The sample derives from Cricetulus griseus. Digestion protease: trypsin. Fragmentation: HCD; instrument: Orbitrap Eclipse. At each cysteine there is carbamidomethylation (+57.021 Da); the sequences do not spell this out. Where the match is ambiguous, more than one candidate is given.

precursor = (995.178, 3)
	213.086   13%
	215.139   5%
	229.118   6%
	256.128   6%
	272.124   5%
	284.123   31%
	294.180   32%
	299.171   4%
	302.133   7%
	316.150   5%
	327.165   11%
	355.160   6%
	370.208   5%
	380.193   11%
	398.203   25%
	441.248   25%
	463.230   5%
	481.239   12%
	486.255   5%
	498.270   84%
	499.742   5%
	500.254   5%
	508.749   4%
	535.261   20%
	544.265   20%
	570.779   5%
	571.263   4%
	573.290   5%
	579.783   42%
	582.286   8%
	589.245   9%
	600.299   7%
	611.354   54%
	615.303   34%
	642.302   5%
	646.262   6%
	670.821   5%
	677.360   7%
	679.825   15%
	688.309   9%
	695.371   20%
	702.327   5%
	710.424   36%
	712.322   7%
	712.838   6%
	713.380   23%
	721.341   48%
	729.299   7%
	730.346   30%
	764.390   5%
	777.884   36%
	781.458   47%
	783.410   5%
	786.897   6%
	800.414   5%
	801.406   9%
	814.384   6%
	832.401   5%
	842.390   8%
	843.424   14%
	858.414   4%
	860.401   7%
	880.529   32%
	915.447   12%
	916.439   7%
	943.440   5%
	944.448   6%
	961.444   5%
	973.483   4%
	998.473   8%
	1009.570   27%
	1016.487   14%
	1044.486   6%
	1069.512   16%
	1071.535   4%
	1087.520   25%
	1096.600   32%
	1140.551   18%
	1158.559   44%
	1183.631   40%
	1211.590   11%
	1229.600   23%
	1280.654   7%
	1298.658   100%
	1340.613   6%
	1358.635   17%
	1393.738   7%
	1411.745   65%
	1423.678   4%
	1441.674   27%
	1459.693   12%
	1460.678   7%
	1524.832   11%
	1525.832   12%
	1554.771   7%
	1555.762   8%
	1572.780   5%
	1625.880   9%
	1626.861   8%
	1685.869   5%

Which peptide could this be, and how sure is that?
TGPAATTLSDTAAAETLIDSSEVAVIGFFK [99%]

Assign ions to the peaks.
y12 1298.658; y4 498.270; y13 1411.745; y5 611.354; y7 781.458; b13 1158.559; y11 1183.631; y6 710.424; y10 1096.600; y8 880.529; y2 294.180; int(AET-H2O) 284.123; y9 1009.570; b16-H2O 1441.674; y3 441.248; b12 1087.520; b5 398.203; b14 1229.600; b8 713.380; b8-H2O 695.371; b13-H2O 1140.551; b15 1358.635; b12-H2O 1069.512; b11 1016.487; b16 1459.693; b10 915.447; y14 M+1 1525.832; b6-H2O 481.239; y14 1524.832; b14-H2O 1211.590; b5-H2O 380.193; b4 327.165; y15 1625.880; b7-H2O 582.286; b11-H2O 998.473; b17-H2O M+1 1555.762; b17-H2O 1554.771; y13-H2O 1393.738; y12-H2O 1280.654; int(AET) 302.133; b7 600.299; b3 256.128; int(ID) 229.118; int(AAE) 272.124; int(TL) 215.139; b9 800.414; b18 1685.869; b17 1572.780; int(LSD) 316.150; a5 370.208; a4 299.171